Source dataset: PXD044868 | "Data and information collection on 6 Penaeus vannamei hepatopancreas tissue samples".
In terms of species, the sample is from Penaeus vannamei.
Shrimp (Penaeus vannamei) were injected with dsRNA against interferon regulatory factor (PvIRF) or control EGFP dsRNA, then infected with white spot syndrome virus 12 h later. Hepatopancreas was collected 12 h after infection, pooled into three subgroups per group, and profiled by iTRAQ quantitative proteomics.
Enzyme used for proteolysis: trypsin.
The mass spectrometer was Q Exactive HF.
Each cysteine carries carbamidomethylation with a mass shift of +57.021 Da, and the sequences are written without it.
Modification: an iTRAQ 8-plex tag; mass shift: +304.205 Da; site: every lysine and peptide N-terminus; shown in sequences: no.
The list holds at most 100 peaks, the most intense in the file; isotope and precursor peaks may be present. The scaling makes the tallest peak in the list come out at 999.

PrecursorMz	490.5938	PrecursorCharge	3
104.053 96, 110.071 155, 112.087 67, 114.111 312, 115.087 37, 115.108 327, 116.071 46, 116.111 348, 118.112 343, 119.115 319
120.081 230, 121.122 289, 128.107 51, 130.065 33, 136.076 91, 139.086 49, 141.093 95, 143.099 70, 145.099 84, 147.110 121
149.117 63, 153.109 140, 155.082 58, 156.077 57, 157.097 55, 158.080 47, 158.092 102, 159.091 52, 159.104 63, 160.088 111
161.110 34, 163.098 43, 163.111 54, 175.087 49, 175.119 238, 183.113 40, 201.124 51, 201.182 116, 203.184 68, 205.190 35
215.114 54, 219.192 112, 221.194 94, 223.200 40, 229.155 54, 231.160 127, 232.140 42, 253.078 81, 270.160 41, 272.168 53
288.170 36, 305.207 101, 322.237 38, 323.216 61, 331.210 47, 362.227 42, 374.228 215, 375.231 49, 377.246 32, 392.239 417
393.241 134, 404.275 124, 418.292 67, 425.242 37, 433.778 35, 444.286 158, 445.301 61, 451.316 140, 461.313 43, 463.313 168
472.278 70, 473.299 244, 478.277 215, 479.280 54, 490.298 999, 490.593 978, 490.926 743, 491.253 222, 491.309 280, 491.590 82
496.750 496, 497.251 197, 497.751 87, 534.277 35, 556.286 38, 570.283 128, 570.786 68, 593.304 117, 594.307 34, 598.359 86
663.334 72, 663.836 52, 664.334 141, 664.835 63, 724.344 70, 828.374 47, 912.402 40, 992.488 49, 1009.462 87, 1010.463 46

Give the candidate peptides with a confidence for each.
* RPGMMDFVGR (confidence 99%)

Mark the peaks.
{"104.053": "Imm-M", "112.087": "Imm-R-17", "114.111": "tag reporter", "115.108": "tag reporter", "116.111": "tag reporter", "118.112": "tag reporter", "119.115": "tag reporter", "121.122": "tag reporter", "158.092": "y1-17", "175.119": "y1", "215.114": "y2-17", "231.160": "b1(2+)", "232.140": "y2", "331.210": "y3", "461.313": "b1", "478.277": "y4", "479.280": "y4 M+1", "490.593": "prec(3+)", "490.926": "prec(3+) M+1", "496.750": "b6(2+)", "497.251": "b6(2+) M+1", "497.751": "b6(2+) M+2", "570.283": "b7(2+)", "570.786": "b7(2+) M+1", "593.304": "y5", "594.307": "y5 M+1", "598.359": "b3-17", "724.344": "y6", "912.402": "y8", "992.488": "b6", "1009.462": "y9", "1010.463": "y9 M+1"}

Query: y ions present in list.
y1, y2, y3, y4, y5, y6, y8 and y9.

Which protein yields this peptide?
Peroxisomal 3,2-trans-enoyl-CoA isomerase (C7M84_006558, A0A3R7P449), residues 88 to 97; it is shared, with other genes numbering 1.